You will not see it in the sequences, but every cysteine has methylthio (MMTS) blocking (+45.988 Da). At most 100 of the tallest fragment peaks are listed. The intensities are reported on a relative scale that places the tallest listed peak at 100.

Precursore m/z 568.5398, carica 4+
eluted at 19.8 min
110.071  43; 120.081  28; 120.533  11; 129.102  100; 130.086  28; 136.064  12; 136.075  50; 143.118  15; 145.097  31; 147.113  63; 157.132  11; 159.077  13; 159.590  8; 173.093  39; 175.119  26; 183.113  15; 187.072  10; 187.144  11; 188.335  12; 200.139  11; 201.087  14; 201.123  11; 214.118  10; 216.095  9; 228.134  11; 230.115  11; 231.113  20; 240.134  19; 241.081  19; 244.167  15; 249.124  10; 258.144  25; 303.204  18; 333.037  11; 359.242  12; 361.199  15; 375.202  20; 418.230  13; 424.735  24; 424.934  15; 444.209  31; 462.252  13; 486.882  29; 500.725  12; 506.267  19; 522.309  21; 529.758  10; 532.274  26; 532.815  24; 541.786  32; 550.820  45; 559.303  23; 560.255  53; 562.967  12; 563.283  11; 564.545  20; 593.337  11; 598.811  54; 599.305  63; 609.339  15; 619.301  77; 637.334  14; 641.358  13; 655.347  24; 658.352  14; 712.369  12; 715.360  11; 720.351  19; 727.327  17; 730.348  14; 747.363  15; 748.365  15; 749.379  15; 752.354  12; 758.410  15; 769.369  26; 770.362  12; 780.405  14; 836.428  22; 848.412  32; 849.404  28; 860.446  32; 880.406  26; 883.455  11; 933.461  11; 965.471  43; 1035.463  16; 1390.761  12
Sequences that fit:
1. KEAVPSHVYANLNTQSNDGVK: 0.99
Modified residues: none; Chemical formula: C97H155N29O34; Monoisotopic mass: 2270.1291 Da; Mass error: +0.4 ppm; Matched intensity: 37%; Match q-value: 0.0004; Neutral mass: 2270.130 Da; Stretches of unproven order: K1-E2, A3-H7, G19-V20
Peak identities: 147.113 y1; 303.204 y3; 418.230 y4; 532.274 y5; 619.301 y6; 747.363 y7; 848.412 y8; 258.144 b2; 375.202 b7²⁺; 424.735 b8²⁺; 506.267 b9²⁺; 541.786 b10²⁺; 598.811 b11²⁺; 655.347 b12²⁺; 712.369 b13²⁺; 129.102 y1-H2O; 130.086 y1-NH3; 730.348 y7-NH3; 529.758 y10-NH3²⁺; 240.134 b2-H2O; 110.071 immonium H; 136.075 immonium Y

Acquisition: Digestion enzyme: trypsin. How were the spectra acquired? On Orbitrap Exploris 480, using HCD.